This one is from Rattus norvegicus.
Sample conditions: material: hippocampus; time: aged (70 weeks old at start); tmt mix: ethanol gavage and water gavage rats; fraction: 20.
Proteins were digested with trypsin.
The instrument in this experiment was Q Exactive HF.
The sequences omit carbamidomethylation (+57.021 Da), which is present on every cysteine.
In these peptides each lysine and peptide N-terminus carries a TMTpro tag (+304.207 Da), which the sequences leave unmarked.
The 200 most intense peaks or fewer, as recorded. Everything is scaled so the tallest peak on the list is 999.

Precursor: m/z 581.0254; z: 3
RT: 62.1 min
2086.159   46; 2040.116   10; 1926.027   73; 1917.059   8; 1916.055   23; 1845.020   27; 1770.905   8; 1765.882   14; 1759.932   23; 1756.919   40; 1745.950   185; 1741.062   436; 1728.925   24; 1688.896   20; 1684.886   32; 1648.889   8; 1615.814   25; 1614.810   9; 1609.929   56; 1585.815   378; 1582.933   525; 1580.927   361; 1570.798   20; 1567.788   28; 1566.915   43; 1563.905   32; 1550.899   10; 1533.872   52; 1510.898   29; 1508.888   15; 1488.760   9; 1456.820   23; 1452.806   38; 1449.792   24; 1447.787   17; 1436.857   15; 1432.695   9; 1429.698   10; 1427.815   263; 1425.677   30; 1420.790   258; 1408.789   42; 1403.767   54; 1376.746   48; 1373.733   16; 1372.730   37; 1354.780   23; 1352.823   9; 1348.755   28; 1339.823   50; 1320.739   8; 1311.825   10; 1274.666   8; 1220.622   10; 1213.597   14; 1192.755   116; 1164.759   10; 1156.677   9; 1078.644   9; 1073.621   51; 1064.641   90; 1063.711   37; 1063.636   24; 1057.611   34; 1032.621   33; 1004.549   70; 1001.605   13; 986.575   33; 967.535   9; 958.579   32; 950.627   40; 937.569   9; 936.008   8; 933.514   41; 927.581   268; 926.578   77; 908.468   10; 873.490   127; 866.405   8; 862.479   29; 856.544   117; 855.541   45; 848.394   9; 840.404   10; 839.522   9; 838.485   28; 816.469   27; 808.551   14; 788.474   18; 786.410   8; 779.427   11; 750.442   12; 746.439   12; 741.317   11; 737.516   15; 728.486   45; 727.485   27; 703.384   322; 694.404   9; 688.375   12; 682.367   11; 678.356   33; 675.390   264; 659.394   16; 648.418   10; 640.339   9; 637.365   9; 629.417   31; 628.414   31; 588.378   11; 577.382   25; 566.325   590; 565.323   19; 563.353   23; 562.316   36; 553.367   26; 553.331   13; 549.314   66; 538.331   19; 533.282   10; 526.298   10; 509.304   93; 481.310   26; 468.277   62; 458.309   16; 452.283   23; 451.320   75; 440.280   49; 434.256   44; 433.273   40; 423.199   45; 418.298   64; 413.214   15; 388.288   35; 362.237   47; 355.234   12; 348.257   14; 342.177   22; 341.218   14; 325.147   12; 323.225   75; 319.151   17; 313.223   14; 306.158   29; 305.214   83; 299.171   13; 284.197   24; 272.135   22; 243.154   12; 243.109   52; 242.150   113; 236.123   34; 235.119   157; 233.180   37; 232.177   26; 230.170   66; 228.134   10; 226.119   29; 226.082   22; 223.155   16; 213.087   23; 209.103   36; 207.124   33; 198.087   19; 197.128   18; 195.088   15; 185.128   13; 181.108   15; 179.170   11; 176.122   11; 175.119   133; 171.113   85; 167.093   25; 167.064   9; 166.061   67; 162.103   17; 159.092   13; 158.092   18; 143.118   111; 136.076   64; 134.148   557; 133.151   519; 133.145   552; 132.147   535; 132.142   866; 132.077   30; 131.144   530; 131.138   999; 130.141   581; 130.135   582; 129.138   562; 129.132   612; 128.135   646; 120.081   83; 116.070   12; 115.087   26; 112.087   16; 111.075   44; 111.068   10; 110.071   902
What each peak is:
131.138 reporter
132.142 reporter
128.135 reporter
129.132 reporter
130.135 reporter
130.141 reporter
129.138 reporter
134.148 reporter
133.145 reporter
132.147 reporter
131.144 reporter
133.151 reporter
1741.062 precursor
175.119 y1
1192.755 b6
305.214 tag ion
120.081 imm F
1004.549 y9
549.314 y4
1339.823 b7
933.514 y8
950.627 b4
1063.711 b5
678.356 y5
862.479 y7
272.135 y2-NH3
158.092 y1-NH3
112.087 imm R-NH3
737.516 b1
808.551 b2
176.122 y1 13C
1164.759 a6
1311.825 a7
Assignment: KAAALEFLNR - good
Modified residues: only the fixed ones; Formula: C67[13C]14H135N17[15N]4O20; Calculated mass: 1740.0543 Da; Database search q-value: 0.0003; Source protein: Stress-induced-phosphoprotein 1 (Stip1, O35814); Precursor neutral mass: 1740.054 Da; Residues whose order the peaks leave open: L8-N9